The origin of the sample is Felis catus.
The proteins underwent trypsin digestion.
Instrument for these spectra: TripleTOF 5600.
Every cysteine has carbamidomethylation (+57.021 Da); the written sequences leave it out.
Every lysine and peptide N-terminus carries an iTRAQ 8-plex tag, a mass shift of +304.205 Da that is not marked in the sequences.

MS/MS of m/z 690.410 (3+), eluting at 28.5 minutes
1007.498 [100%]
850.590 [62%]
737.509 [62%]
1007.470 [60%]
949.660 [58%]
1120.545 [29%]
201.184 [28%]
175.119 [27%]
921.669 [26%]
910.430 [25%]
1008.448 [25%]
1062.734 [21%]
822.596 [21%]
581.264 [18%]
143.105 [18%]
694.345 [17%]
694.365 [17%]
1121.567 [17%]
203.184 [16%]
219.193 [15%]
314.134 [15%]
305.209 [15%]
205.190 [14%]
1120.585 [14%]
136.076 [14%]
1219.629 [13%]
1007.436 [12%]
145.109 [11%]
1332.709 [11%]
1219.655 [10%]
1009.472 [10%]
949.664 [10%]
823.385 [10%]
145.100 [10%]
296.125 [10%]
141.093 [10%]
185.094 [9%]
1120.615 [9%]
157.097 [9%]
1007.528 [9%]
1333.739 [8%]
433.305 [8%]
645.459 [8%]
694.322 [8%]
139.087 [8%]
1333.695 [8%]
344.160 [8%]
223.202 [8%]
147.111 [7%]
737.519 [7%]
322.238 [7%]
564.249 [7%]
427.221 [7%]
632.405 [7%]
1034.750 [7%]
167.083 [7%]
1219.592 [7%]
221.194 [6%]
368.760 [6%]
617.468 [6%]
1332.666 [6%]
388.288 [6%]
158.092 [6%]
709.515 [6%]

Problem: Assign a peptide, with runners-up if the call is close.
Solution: {"KLVIPSELGYGER": 0.99}

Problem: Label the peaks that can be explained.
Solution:
850.590 → b2
737.509 → b1
1007.470 → y9
1120.545 → y10
175.119 → y1
921.669 → a3
910.430 → y8
1062.734 → b4
822.596 → a2
581.264 → y5
694.345 → y6
314.134 → internal PSE
305.209 → cleaved tag
136.076 → Imm-Y
1219.629 → y11
1332.709 → y12
949.664 → b3
823.385 → y7
344.160 → y3-NH3
564.249 → y5-NH3
1034.750 → a4
158.092 → y1-NH3
709.515 → a1